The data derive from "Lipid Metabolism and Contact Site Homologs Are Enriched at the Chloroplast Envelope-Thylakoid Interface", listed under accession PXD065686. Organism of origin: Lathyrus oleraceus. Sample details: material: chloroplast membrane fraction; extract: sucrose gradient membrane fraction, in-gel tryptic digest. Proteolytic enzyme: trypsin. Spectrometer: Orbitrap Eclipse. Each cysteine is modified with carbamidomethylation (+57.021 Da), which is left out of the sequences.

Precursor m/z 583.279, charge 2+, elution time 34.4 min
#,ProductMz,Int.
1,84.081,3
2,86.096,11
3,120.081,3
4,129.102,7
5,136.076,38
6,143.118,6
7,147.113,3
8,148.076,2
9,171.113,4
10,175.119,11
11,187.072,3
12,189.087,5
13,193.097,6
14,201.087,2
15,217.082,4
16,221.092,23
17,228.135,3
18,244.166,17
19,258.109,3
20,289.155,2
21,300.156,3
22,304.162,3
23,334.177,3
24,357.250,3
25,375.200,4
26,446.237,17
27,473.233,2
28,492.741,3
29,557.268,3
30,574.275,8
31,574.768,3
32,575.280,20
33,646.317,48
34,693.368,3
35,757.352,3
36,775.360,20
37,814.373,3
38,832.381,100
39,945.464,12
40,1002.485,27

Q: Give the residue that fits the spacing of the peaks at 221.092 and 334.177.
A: Gap: 113.085 | Match: leucine or isoleucine (L/I) | Residue mass: 113.084

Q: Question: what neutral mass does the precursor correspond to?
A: From (m/z − 1.00728) × 2 we get 1164.543 Da.

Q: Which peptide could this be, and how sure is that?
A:
1. YGLGEAEAAER - secure, 99%

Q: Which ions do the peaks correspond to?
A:
175.12  y1
304.16  y2
375.20  y3
446.24  y4
575.28  y5
646.32  y6
775.36  y7
832.38  y8
945.46  y9
473.23  y9(2+)
1002.49  y10
221.09  b2
334.18  b3
557.27  y5-H2O
757.35  y7-H2O
814.37  y8-H2O
492.74  y10-H2O(2+)
193.10  a2
574.28  precursor-H2O(2+)
574.77  precursor-NH3(2+)
143.12  int(GL-CO)
171.11  int(GL)
187.07  int(GE)
201.09  int(EA)
228.14  int(GLG)
258.11  int(GEA)
300.16  int(LGE)
86.10  immonium L/I
136.08  immonium Y

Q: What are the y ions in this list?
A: y1, y2, y3, y4, y5, y6, y7, y8, y9 and y10.